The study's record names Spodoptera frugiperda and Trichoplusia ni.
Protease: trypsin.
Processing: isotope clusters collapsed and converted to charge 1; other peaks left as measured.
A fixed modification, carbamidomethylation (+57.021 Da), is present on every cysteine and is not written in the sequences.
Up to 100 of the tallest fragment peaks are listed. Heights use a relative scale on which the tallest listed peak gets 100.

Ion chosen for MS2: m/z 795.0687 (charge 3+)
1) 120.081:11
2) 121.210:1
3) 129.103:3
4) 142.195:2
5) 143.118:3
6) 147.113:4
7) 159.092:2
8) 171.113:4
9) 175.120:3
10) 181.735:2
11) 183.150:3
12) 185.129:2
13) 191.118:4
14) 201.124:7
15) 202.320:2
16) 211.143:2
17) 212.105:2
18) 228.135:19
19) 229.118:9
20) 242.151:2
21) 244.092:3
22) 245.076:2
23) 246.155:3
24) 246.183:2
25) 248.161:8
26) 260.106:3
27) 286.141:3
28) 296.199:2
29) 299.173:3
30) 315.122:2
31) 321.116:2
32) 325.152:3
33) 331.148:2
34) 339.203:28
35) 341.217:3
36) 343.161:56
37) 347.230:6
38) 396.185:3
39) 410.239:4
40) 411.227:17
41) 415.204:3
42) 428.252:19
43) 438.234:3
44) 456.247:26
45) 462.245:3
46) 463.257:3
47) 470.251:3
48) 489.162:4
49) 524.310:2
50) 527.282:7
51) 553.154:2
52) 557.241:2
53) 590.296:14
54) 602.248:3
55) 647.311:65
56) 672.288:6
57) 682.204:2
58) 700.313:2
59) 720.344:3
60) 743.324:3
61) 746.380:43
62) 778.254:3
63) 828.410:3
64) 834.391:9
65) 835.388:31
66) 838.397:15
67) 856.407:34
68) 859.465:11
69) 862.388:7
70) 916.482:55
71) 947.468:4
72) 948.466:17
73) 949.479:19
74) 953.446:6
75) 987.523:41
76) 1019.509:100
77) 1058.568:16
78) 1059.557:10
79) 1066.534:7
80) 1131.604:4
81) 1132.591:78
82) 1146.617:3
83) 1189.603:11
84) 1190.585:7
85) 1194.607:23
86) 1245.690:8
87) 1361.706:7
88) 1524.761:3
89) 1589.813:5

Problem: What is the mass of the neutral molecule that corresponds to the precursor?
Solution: By the relation M = (m/z − 1.00728) × 3, M is 2382.184 Da.

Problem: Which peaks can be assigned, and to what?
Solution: y1 +R 175.120 | y2 +A 246.155 | y5 +QES 590.296 | y6 +G 647.311 | y7 +V 746.380 | y8 +L 859.465 | y9 +G 916.482 | y10 +A 987.523 | y11 +A 1058.568 | y12 +M 1189.603 | b2 +GL 171.113 | b3 +G 228.135 | b4 +L 341.217 | b5 +D 456.247 | b7 +EN[+0.9840] 700.313 | b9 +GV 856.407 | b10 +P 953.446 | b11 +I 1066.534 | b12 +Q 1194.607 | b16 1524.761 | b5-H2O 438.234 | b9-H2O 838.397 | a2 143.118 | a5 428.252 | a9 828.410 | PI-CO internal 183.150 | LD-CO internal 201.124 | PI internal 211.143 | LD internal 229.118 | IQ internal 242.151 | DE internal 245.076 | QM internal 260.106 | GLD internal 286.141 | PIQ internal 339.203

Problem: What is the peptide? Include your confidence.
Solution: GLGLDEN[+0.9840]GVPIQMAAGLVGQESAR - high

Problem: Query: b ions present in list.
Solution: b2, b3, b4, b5, b7, b9, b10, b11, b12 and b16.

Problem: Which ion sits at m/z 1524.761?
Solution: That's b16 at m/z 1524.761, in other words the first 16 residues (GLGLDENGVPIQMAAG), charge 1+.

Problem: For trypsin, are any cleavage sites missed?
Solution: Zero.

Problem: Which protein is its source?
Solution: RuvB-like helicase (LOC118282215, A0A9R0ETA1, Spodoptera frugiperda), residues 23 to 46; the same sequence is also encoded elsewhere (other genes: 1).